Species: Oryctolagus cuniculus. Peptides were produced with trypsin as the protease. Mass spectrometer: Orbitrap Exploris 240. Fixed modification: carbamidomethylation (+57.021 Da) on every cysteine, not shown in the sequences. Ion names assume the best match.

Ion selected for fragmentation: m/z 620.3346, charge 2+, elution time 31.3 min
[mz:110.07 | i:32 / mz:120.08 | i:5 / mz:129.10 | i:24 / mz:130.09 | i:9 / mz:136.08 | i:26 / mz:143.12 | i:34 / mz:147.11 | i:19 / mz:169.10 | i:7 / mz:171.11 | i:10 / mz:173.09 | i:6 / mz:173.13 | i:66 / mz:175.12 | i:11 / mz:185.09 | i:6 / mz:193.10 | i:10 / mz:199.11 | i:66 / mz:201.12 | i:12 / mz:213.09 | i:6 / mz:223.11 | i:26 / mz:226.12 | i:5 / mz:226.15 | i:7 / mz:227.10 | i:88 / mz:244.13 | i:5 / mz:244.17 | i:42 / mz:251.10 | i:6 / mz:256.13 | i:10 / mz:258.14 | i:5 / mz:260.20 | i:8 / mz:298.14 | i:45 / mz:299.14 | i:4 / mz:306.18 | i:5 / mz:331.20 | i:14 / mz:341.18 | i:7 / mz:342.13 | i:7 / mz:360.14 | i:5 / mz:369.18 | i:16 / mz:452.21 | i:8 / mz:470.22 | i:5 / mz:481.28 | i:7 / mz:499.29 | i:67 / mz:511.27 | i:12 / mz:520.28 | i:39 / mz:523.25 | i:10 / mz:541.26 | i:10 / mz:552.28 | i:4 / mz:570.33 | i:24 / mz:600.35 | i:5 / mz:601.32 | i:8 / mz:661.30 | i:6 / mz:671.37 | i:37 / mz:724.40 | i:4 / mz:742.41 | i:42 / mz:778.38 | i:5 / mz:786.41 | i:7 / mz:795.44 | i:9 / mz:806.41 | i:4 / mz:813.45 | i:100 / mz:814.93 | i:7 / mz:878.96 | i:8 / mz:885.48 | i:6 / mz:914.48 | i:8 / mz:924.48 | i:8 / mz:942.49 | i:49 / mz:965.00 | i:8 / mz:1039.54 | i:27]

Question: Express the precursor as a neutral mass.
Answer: It comes to 1238.655 Da, via (m/z − 1.00728) × 2.

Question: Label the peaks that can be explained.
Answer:
ion	m/z
y9	813.45
internal-PE	227.10
y5	499.29
internal-PE-CO	199.11
a2	173.13
y10	942.49
internal-PEA	298.14
y2	244.17
y8	742.41
y11²⁺	520.28
y7	671.37
y11	1039.54
y1-H2O	129.10
y6	570.33
y1	147.11
internal-PEAA	369.18
y3	331.20
b2	201.12
y11-H2O²⁺	511.27
internal-PEAATA	541.26
internal-PAS	256.13
y9-H2O	795.44
y1-NH3	130.09
y10-H2O	924.48
internal-AP	169.10
internal-ATAP	341.18
y2-H2O	226.15
internal-AT	173.09
internal-SP	185.09
internal-PEAAT	470.22
y8-H2O	724.40

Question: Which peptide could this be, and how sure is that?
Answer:
1. SLPEAATAPASPK, 99%

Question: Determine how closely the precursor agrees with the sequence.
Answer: Theory gives m/z 620.3326; the error is then +3.2 ppm.

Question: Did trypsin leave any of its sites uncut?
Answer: No, none.